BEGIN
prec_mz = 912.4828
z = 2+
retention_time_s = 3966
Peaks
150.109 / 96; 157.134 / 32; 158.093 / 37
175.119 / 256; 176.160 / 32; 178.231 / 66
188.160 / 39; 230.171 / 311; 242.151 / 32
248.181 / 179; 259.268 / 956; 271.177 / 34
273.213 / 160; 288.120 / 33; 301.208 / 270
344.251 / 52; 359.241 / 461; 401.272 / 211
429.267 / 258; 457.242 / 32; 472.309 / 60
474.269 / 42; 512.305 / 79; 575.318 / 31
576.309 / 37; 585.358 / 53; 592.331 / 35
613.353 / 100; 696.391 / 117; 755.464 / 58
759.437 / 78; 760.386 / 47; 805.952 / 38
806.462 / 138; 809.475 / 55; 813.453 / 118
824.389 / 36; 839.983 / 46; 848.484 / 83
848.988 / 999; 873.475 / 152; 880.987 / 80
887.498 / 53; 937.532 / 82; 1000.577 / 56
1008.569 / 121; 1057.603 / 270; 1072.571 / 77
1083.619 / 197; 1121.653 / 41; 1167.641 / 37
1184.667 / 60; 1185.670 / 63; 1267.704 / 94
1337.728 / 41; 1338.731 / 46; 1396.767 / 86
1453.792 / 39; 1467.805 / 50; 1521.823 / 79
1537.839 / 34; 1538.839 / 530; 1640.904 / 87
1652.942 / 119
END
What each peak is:
- 175.119: y1
- 359.241: y3
- 474.269: y4
- 575.318: y5
- 759.437: y7
- 887.498: y8
- 1000.577: y9
- 301.208: b1
- 429.267: b2
- 576.309: b3
- 824.389: b5
- 158.093: y1-NH3
- 271.177: y2-NH3
- 457.242: y4-NH3
- 1083.619: y10-CH4SO
- 1184.667: y11-CH4SO
- 512.305: b3-CH4SO
- 613.353: b4-CH4SO
- 760.386: b5-CH4SO
- 873.475: b6-CH4SO
- 1072.571: b8-CH4SO
- 273.213: a1
- 401.272: a2
- 288.120: internal TDA
- 230.171: intact tag
- 1185.670: y11-CH4SO 13C
Match: [TMT6plex]-AQM[Oxidation]TM[Oxidation]IQAITDALR (99%)
PTMs: a TMT 6/10/11-plex tag on the N-terminus, oxidation on M3 and oxidation on M5
Molecular formula: C73[13C]4H135N20[15N]O25S2
Calculated monoisotopic mass: 1822.9484 Da
Mass error: +1.5 ppm
Intensity explained: 38%
Bonds covered: 10 of 13
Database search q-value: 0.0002
Species: Bacillus subtilis
Order not fixed by the main ion series: T4-M5, A8-I9, A12-L13

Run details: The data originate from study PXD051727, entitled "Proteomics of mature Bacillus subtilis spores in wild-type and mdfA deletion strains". The sample analysed here came from Bacillus subtilis PY79. Sample conditions: strain: PY79; material: mature spores; extract: high pH reversed-phase peptide fraction; fraction: 8. Digestion protease: trypsin. The spectra were recorded on Orbitrap Fusion.